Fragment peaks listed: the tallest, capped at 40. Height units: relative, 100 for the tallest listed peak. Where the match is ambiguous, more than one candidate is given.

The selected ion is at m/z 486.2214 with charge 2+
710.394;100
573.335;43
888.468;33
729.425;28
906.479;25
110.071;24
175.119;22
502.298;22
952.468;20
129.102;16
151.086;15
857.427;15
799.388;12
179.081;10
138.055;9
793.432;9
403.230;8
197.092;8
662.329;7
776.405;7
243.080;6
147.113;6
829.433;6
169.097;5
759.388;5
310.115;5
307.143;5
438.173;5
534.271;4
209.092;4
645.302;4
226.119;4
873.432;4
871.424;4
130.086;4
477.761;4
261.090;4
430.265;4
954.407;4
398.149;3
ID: DGHQLNC(+57.02)K
ID confidence: 90%
Could also be: n/a
Modifications: carbamidomethylation on C7 | Molecular formula: C38H62N14O14S | Bond coverage: 5 of 7 | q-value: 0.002 | Observed mass: 970.428 Da
Labelled peaks: 110.071 is Imm-H, 129.102 is y1-H2O, 130.086 is y1-NH3, 147.113 is y1, 307.143 is y2, 310.115 is b3, 438.173 is b4, 534.271 is y4, 645.302 is y5-NH3, 662.329 is y5, 799.388 is y6

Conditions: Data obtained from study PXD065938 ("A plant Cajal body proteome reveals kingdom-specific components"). Species sampled: Nicotiana benthamiana. Conditions of this sample: material: leaf nuclear fractions and isolated Cajal bodies; extract: fluorescence-activated sorted nuclei and particles, crosslink reversed; method: label-free, Orbitrap Exploris 480, top20 HCD; pooled peak list. Protease for the digest: trypsin. Processing: isotope clusters collapsed and converted to charge 1; other peaks left as measured.